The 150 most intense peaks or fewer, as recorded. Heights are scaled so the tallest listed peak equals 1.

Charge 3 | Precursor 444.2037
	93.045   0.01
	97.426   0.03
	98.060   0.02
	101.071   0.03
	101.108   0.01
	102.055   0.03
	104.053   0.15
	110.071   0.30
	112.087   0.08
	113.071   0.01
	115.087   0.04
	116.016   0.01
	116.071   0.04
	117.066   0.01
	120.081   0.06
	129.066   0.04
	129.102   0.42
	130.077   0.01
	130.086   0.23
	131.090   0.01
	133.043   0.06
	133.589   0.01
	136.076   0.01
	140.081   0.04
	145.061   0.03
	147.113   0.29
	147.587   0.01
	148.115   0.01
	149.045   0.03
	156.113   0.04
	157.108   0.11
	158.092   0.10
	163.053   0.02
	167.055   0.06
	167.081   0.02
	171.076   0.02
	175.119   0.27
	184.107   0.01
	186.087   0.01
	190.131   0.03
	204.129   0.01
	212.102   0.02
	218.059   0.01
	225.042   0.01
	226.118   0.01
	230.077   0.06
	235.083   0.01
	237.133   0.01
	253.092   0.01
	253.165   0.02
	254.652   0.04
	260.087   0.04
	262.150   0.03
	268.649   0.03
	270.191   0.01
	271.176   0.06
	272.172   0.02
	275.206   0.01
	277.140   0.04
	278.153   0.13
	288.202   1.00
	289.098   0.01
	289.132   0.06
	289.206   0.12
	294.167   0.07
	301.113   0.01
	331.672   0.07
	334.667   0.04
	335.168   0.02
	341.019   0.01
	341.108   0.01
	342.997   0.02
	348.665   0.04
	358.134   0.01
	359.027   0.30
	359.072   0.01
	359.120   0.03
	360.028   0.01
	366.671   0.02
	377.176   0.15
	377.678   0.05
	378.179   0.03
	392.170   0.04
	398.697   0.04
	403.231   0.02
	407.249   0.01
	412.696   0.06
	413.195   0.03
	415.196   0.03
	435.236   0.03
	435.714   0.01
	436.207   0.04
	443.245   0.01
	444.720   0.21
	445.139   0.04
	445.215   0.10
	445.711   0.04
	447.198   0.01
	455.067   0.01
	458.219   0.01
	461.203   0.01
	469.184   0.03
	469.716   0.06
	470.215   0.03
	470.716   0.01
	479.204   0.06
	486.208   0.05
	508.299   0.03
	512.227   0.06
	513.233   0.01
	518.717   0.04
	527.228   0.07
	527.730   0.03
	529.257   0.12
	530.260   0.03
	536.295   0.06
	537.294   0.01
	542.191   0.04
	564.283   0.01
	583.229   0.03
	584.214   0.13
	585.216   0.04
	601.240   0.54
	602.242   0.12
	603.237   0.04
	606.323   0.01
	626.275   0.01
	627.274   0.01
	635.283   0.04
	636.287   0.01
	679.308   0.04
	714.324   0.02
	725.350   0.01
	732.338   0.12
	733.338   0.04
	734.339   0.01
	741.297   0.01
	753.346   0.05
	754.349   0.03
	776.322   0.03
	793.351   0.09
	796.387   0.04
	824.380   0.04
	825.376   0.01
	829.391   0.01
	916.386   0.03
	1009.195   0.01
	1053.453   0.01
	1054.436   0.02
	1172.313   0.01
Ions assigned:
immonium K 101.108
immonium E 102.055
immonium M 104.053
immonium H 110.071
immonium R-NH3 112.087
y1-H2O 129.102
y1-NH3 130.086
y1-NH3 13C 131.090
immonium C(cam) 133.043
y1 147.113
b2^2 147.587
y1 13C 148.115
b3^2 204.129
b4^2 268.649
b2-NH3 277.140
y2 278.153
internal-C(cam)GA 289.098
b2 294.167
internal-AND 301.113
b5^2 348.665
internal-GAND 358.134
b6^2 377.176
b6^2 13C 377.678
b6^2 13C2 378.179
b3 407.249
b7^2 412.696
b7^2 13C 413.195
b8-NH3^2 461.203
b8^2 469.716
b8^2 13C 470.215
b8^2 13C2 470.716
a4 508.299
b9-NH3^2 518.717
b9^2 527.228
b9^2 13C 527.730
b4 536.295
b4 13C 537.294
y6 635.283
y6 13C 636.287
a6 725.350
b6 753.346
b6 13C 754.349
a7 796.387
b7 824.380
b7 13C 825.376
b9 1053.453
Candidates:
1. HRLEC(cam)GANDMK: 0.99
Modifications: carbamidomethylation on C5
Molecular formula: C52H87N19O18S2
Calculated monoisotopic mass: 1329.5918 Da
Error: -1.9 ppm
Explained intensity: 34%
Backbone bonds with an ion: 9 of 10
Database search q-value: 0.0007
Source protein: Uromodulin (UMOD, P07911)
Species: Homo sapiens
Observed mass: 1329.589 Da
Residues whose order the peaks leave open: H1-R2

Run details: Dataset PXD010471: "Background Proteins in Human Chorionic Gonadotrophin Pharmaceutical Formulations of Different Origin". The biological material was derived from Homo sapiens. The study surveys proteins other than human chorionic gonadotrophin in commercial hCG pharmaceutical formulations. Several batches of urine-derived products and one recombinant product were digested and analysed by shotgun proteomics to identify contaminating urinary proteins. The proteins were cleaved with trypsin. These are HCD spectra acquired on Q Exactive.